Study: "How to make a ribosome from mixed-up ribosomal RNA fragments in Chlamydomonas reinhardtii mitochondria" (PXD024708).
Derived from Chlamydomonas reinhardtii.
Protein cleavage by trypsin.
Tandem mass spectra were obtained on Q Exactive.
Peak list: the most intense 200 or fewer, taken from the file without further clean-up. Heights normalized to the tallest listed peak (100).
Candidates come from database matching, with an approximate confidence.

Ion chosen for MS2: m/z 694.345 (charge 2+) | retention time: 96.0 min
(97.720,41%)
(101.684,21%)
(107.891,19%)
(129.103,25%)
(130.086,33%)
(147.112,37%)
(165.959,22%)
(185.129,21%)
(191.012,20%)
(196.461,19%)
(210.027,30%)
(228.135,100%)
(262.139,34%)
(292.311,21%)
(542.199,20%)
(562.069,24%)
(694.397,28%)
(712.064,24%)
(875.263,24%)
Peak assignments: y1-18 129.103 | y1-17 130.086 | y1 147.112 | b2 228.135 | y2 262.139
Ranked matches:
1. LNAPYHWMLDK: 90%
PTMs: none
Calculated monoisotopic mass: 1386.6754 Da
Bond coverage: 3 of 10
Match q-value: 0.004
Taxon: Chlamydomonas reinhardtii
Observed mass: 1386.675 Da